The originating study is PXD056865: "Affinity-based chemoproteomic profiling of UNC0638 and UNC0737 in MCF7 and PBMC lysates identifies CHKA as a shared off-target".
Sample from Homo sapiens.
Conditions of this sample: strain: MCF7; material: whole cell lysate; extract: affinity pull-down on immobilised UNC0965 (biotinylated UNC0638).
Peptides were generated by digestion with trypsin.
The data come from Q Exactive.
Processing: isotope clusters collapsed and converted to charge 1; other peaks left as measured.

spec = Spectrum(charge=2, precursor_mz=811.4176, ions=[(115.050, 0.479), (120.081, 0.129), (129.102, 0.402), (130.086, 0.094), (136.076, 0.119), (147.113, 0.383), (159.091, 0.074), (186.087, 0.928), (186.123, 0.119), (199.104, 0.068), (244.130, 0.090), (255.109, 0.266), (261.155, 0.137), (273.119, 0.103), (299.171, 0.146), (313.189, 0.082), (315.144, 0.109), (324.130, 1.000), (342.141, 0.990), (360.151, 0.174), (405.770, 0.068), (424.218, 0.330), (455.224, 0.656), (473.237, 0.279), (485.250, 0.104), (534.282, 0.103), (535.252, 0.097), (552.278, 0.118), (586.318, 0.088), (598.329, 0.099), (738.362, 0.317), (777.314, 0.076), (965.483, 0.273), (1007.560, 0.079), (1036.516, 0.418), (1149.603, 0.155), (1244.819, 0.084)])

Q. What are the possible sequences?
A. (carb)-AASSLLANLWQYNK
Est. probability: 90%

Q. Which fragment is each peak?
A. 115.050 b1, 129.102 y1-H2O, 130.086 y1-NH3, 136.076 imm. Y, 147.113 y1, 159.091 imm. W, 186.087 b2, 244.130 y2-NH3, 255.109 b3-H2O, 261.155 y2, 273.119 b3, 299.171 internal LAN, 315.144 internal WQ, 342.141 b4-H2O, 360.151 b4, 424.218 y3, 455.224 b5-H2O, 473.237 b5, 485.250 internal ANLW, 535.252 y4-NH3, 552.278 y4, 586.318 b6, 738.362 y5, 965.483 y7, 1036.516 y8, 1149.603 y9